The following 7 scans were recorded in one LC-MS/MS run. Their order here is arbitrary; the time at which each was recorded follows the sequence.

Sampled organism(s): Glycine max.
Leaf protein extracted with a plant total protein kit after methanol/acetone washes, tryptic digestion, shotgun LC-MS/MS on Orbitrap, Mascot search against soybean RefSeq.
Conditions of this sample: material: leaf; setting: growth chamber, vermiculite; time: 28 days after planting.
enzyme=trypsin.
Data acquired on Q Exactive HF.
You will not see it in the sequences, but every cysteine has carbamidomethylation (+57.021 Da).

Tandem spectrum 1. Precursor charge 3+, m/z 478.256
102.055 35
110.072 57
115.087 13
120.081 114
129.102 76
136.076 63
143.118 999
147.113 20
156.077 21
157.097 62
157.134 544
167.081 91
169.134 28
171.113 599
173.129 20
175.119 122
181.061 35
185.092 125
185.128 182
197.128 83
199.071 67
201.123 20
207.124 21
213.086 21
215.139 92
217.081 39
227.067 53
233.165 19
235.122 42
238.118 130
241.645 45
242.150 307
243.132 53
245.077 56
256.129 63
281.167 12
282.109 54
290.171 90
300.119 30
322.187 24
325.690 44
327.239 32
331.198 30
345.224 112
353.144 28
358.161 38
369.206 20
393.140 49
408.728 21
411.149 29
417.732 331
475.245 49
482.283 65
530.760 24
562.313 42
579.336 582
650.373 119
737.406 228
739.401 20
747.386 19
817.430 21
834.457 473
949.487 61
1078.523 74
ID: GLAIEDPSAPHGLR
Assignment confidence: 99%
Peak annotations:
102.055 35 imm(E)
110.072 57 imm(H)
115.087 13 ?
120.081 114 ?
129.102 76 ?
136.076 63 ?
143.118 999 a2
147.113 20 ?
156.077 21 ?
157.097 62 int PS-CO
157.134 544 int LA-CO
167.081 91 int PS-H2O
169.134 28 ?
171.113 599 b2
173.129 20 ?
175.119 122 y1
181.061 35 ?
185.092 125 int PS
185.128 182 int LA
197.128 83 ?
199.071 67 ?
201.123 20 ?
207.124 21 ?
213.086 21 int DP
215.139 92 int IE-CO
217.081 39 int ED-CO
227.067 53 int ED-H2O
233.165 19 ?
235.122 42 ?
238.118 130 int PSA-H2O
241.645 45 y4(2+)
242.150 307 b3
243.132 53 int IE
245.077 56 int ED
256.129 63 int PSA
281.167 12 ?
282.109 54 int DPS-H2O
290.171 90 y5(2+)
300.119 30 int DPS
322.187 24 ?
325.690 44 y6(2+)
327.239 32 ?
331.198 30 ?
345.224 112 y3
353.144 28 ?
358.161 38 int IED
369.206 20 y7(2+)
393.140 49 ?
408.728 21 y8-H2O(2+)
411.149 29 ?
417.732 331 y8(2+)
475.245 49 y9(2+)
482.283 65 y4
530.760 24 y10-H2O(2+)
562.313 42 y5-NH3
579.336 582 y5
650.373 119 y6
737.406 228 y7
739.401 20 ?
747.386 19 ?
817.430 21 y8-NH3
834.457 473 y8
949.487 61 y9
1078.523 74 y10
Eluted at 75.0 min

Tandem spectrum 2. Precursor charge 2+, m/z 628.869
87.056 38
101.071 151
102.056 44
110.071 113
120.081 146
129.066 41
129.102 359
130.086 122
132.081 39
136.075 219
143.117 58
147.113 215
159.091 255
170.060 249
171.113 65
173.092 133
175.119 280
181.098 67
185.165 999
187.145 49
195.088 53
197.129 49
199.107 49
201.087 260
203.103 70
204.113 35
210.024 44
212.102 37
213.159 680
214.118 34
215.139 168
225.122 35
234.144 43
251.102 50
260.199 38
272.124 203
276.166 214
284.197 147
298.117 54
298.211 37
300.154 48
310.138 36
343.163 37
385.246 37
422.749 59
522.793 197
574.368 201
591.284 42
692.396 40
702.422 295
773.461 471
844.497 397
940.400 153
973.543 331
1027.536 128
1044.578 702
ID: LVAEAAQSALKR
Assignment confidence: 99%
Peak annotations:
87.056 38 ?
101.071 151 imm(Q)
102.056 44 imm(E)
110.071 113 ?
120.081 146 ?
129.066 41 ?
129.102 359 ?
130.086 122 ?
132.081 39 ?
136.075 219 ?
143.117 58 int VA-CO
147.113 215 ?
159.091 255 ?
170.060 249 ?
171.113 65 int VA
173.092 133 int AE-CO
175.119 280 y1
181.098 67 ?
185.165 999 a2
187.145 49 ?
195.088 53 ?
197.129 49 ?
199.107 49 ?
201.087 260 int AE
203.103 70 ?
204.113 35 ?
210.024 44 ?
212.102 37 ?
213.159 680 b2
214.118 34 ?
215.139 168 ?
225.122 35 ?
234.144 43 ?
251.102 50 ?
260.199 38 ?
272.124 203 int AEA
276.166 214 ?
284.197 147 b3
298.117 54 ?
298.211 37 ?
300.154 48 int VAE
310.138 36 ?
343.163 37 int AEAA
385.246 37 ?
422.749 59 y8(2+)
522.793 197 y10(2+)
574.368 201 y5
591.284 42 ?
692.396 40 ?
702.422 295 y6
773.461 471 y7
844.497 397 y8
940.400 153 ?
973.543 331 y9
1027.536 128 ?
1044.578 702 y10
Eluted at 60.5 min

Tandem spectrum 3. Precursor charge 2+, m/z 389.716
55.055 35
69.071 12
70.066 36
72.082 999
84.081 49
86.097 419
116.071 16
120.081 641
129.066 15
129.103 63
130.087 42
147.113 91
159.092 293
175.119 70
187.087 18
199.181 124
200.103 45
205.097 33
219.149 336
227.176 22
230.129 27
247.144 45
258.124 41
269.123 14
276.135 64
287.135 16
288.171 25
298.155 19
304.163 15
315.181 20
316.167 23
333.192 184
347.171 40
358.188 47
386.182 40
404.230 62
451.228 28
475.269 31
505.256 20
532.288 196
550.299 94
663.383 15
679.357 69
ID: VFGAAWK
Assignment confidence: 99%
Peak annotations:
55.055 35 ?
69.071 12 ?
70.066 36 ?
72.082 999 imm(V)
84.081 49 imm(K-NH3)
86.097 419 ?
116.071 16 ?
120.081 641 imm(F)
129.066 15 int GA
129.103 63 y1-H2O
130.087 42 y1-NH3
147.113 91 y1
159.092 293 imm(W)
175.119 70 ?
187.087 18 ?
199.181 124 ?
200.103 45 int GAA
205.097 33 int FG
219.149 336 a2
227.176 22 ?
230.129 27 int AW-CO
247.144 45 b2
258.124 41 int AW
269.123 14 ?
276.135 64 int FGA
287.135 16 ?
288.171 25 ?
298.155 19 ?
304.163 15 b3
315.181 20 y2-H2O
316.167 23 y2-NH3
333.192 184 y2
347.171 40 int FGAA
358.188 47 ?
386.182 40 int GAAW
404.230 62 y3
451.228 28 ?
475.269 31 y4
505.256 20 ?
532.288 196 y5
550.299 94 ?
663.383 15 ?
679.357 69 y6
Eluted at 71.2 min

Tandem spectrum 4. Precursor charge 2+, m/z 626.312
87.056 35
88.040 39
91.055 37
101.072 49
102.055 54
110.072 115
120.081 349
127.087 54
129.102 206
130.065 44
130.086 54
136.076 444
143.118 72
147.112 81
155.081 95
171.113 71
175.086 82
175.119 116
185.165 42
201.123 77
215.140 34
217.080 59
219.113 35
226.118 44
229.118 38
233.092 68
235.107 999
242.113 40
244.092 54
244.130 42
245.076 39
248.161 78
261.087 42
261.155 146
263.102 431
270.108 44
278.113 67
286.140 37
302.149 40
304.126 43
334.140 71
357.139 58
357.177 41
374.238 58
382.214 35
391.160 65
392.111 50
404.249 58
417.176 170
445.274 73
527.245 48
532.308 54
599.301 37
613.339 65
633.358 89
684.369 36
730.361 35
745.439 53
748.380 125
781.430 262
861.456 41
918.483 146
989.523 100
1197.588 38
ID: DFAGLDTSALNK
Assignment confidence: 99%
Peak annotations:
87.056 35 imm(N)
88.040 39 a1
91.055 37 ?
101.072 49 ?
102.055 54 ?
110.072 115 ?
120.081 349 imm(F)
127.087 54 ?
129.102 206 y1-H2O
130.065 44 ?
130.086 54 y1-NH3
136.076 444 ?
143.118 72 int GL-CO
147.112 81 y1
155.081 95 ?
171.113 71 int GL
175.086 82 ?
175.119 116 ?
185.165 42 ?
201.123 77 int LD-CO
215.140 34 ?
217.080 59 int DT
219.113 35 int FA
226.118 44 ?
229.118 38 int LD
233.092 68 ?
235.107 999 a2
242.113 40 ?
244.092 54 ?
244.130 42 y2-NH3
245.076 39 ?
248.161 78 ?
261.087 42 ?
261.155 146 y2
263.102 431 b2
270.108 44 ?
278.113 67 ?
286.140 37 int GLD
302.149 40 ?
304.126 43 ?
334.140 71 b3
357.139 58 ?
357.177 41 int AGLD
374.238 58 y3
382.214 35 ?
391.160 65 b4
392.111 50 ?
404.249 58 ?
417.176 170 ?
445.274 73 y4
527.245 48 ?
532.308 54 y5
599.301 37 ?
613.339 65 ?
633.358 89 y6
684.369 36 ?
730.361 35 ?
745.439 53 ?
748.380 125 y7
781.430 262 ?
861.456 41 ?
918.483 146 y9
989.523 100 y10
1197.588 38 ?
Eluted at 88.7 min

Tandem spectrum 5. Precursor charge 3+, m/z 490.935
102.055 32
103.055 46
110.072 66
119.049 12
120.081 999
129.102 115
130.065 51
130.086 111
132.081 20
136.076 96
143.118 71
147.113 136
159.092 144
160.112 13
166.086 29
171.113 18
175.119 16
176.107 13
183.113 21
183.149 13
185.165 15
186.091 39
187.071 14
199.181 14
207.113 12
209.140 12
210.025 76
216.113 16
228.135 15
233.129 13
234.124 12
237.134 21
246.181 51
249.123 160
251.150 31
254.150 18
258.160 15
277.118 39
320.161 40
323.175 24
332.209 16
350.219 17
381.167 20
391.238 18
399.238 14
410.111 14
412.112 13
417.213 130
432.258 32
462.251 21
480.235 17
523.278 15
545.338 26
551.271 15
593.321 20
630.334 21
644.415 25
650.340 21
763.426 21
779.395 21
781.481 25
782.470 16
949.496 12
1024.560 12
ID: FEGLGWHVIWVK
Assignment confidence: 99%
Peak annotations:
102.055 32 imm(E)
103.055 46 ?
110.072 66 imm(H)
119.049 12 ?
120.081 999 imm(F)
129.102 115 y1-H2O
130.065 51 ?
130.086 111 y1-NH3
132.081 20 ?
136.076 96 ?
143.118 71 int GL-CO
147.113 136 y1
159.092 144 imm(W)
160.112 13 ?
166.086 29 ?
171.113 18 int GL
175.119 16 ?
176.107 13 ?
183.113 21 ?
183.149 13 ?
185.165 15 ?
186.091 39 ?
187.071 14 int EG
199.181 14 ?
207.113 12 ?
209.140 12 int HV-CO
210.025 76 ?
216.113 16 ?
228.135 15 int GLG
233.129 13 ?
234.124 12 ?
237.134 21 int HV
246.181 51 y2
249.123 160 a2
251.150 31 ?
254.150 18 ?
258.160 15 ?
277.118 39 b2
320.161 40 ?
323.175 24 ?
332.209 16 ?
350.219 17 int HVI
381.167 20 int GWH
391.238 18 y6(2+)
399.238 14 int VIW
410.111 14 ?
412.112 13 ?
417.213 130 ?
432.258 32 y3
462.251 21 ?
480.235 17 int GWHV
523.278 15 ?
545.338 26 y4
551.271 15 ?
593.321 20 ?
630.334 21 ?
644.415 25 y5
650.340 21 ?
763.426 21 ?
779.395 21 ?
781.481 25 y6
782.470 16 ?
949.496 12 ?
1024.560 12 y8
Eluted at 113.1 min

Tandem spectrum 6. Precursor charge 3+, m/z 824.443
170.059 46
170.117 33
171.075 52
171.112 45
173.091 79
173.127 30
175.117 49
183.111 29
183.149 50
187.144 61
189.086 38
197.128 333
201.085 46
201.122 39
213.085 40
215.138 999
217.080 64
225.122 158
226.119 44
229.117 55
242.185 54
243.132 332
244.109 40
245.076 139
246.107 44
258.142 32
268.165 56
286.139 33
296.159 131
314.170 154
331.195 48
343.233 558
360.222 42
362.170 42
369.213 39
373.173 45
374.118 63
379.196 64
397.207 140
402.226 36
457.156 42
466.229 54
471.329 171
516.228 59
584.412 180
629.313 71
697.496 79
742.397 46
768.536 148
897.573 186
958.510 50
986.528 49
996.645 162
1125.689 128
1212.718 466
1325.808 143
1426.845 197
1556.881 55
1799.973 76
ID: ELATSGIDEETLSEVEAILKPVK
Assignment confidence: 99%
Peak annotations:
170.059 46 ?
170.117 33 ?
171.075 52 int TS-H2O
171.112 45 int GI
173.091 79 int AT
173.127 30 int LS-CO
175.117 49 ?
183.111 29 int LS-H2O
183.149 50 ?
187.144 61 ?
189.086 38 int TS
197.128 333 int PV
201.085 46 int EA
201.122 39 int LS
213.085 40 ?
215.138 999 a2
217.080 64 int SE
225.122 158 b2-H2O
226.119 44 ?
229.117 55 int ID
242.185 54 int LK
243.132 332 b2
244.109 40 ?
245.076 139 int DE
246.107 44 int TSG
258.142 32 int SGI
268.165 56 ?
286.139 33 int GID
296.159 131 b3-H2O
314.170 154 b3
331.195 48 ?
343.233 558 y3
360.222 42 ?
362.170 42 ?
369.213 39 ?
373.173 45 int SGID
374.118 63 int DEE
379.196 64 ?
397.207 140 b4-H2O
402.226 36 ?
457.156 42 ?
466.229 54 ?
471.329 171 y4
516.228 59 ?
584.412 180 y5
629.313 71 ?
697.496 79 y6
742.397 46 ?
768.536 148 y7
897.573 186 y8
958.510 50 ?
986.528 49 ?
996.645 162 y9
1125.689 128 y10
1212.718 466 y11
1325.808 143 y12
1426.845 197 y13
1556.881 55 ?
1799.973 76 y16
Eluted at 132.7 min

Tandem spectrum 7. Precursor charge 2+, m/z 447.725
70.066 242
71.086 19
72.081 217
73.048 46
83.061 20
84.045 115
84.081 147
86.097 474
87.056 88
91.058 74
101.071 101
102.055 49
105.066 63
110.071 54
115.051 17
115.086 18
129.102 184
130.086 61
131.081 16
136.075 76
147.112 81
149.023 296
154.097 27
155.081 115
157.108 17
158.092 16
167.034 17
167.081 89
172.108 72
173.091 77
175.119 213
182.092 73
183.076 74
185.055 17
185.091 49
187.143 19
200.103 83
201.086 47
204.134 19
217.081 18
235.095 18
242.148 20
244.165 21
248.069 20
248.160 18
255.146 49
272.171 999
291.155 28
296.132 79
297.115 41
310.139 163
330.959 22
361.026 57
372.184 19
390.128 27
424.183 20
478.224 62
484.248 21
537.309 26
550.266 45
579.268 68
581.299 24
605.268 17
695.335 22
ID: QANPPDPR
Assignment confidence: 99%
Peak annotations:
70.066 242 imm(P)
71.086 19 ?
72.081 217 ?
73.048 46 ?
83.061 20 ?
84.045 115 imm(Q-NH3)
84.081 147 ?
86.097 474 ?
87.056 88 imm(N)
91.058 74 ?
101.071 101 a1
102.055 49 ?
105.066 63 ?
110.071 54 ?
115.051 17 ?
115.086 18 ?
129.102 184 ?
130.086 61 ?
131.081 16 ?
136.075 76 ?
147.112 81 ?
149.023 296 ?
154.097 27 ?
155.081 115 ?
157.108 17 y1-H2O
158.092 16 y1-NH3
167.034 17 ?
167.081 89 ?
172.108 72 a2
173.091 77 ?
175.119 213 y1
182.092 73 b2-H2O
183.076 74 b2-NH3
185.055 17 ?
185.091 49 ?
187.143 19 ?
200.103 83 b2
201.086 47 ?
204.134 19 ?
217.081 18 ?
235.095 18 ?
242.148 20 ?
244.165 21 ?
248.069 20 ?
248.160 18 ?
255.146 49 y2-NH3
272.171 999 y2
291.155 28 y5(2+)
296.132 79 b3-H2O
297.115 41 b3-NH3
310.139 163 int PPD
330.959 22 ?
361.026 57 ?
372.184 19 ?
390.128 27 ?
424.183 20 int NPPD
478.224 62 ?
484.248 21 y4
537.309 26 ?
550.266 45 ?
579.268 68 ?
581.299 24 y5
605.268 17 b6-H2O
695.335 22 ?
Eluted at 34.2 min